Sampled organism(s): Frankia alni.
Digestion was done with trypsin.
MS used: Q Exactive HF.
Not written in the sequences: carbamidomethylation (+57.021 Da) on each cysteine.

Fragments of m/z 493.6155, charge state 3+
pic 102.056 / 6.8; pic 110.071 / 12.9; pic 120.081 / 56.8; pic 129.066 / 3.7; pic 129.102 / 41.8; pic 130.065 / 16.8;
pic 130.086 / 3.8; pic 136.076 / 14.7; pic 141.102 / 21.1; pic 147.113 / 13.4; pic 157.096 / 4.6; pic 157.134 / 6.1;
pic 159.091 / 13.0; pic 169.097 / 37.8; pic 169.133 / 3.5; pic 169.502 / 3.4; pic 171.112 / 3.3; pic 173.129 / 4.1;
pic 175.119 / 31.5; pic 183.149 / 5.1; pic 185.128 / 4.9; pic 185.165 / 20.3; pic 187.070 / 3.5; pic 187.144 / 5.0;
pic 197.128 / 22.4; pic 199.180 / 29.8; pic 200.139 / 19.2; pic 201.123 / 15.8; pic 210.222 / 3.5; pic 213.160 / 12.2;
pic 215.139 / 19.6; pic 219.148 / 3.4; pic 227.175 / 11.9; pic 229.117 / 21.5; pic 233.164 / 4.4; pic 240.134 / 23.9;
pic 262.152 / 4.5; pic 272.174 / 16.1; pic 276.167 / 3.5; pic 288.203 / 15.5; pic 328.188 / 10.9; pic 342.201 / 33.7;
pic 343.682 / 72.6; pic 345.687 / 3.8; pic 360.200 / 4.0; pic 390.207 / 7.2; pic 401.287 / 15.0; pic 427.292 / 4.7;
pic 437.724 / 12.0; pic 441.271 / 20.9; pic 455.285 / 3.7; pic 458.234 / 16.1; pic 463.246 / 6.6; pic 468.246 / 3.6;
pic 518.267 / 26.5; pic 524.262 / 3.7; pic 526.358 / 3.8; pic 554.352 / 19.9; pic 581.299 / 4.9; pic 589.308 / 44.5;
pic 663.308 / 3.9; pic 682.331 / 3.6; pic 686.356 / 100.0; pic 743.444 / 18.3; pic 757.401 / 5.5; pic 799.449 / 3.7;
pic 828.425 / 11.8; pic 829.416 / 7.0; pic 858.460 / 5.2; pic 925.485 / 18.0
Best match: LLDLVPAAPAQQSR [99%]
Modified residues: none; Calculated monoisotopic mass: 1477.8253 Da; Error: -0.4 ppm; Share of listed intensity explained: 61%; Bonds covered: 12 of 13; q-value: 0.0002; Protein: Oxidoreductase,beta-subunit (FRAAL1050, Q0RRV0); Precursor neutral mass: 1477.825 Da
Annotation: y1 = 175.12, y2 = 262.15, y3 = 390.21, y4 = 518.27, y5 = 589.31, y6 = 686.36, y6(2+) = 343.68, y7 = 757.40, y8 = 828.43, y9 = 925.49, y9(2+) = 463.25, b2 = 227.18, b3 = 342.20, b4 = 455.29, b5 = 554.35, a2 = 199.18, a4 = 427.29, a5 = 526.36, int PA-CO = 141.10, int PA = 169.10, int VP-CO = 169.13, int LV-CO = 185.17, int VP = 197.13, int LD-CO = 201.12, int LV = 213.16, int LD = 229.12, int PAA = 240.13, int DLV = 328.19, int LDLV = 441.27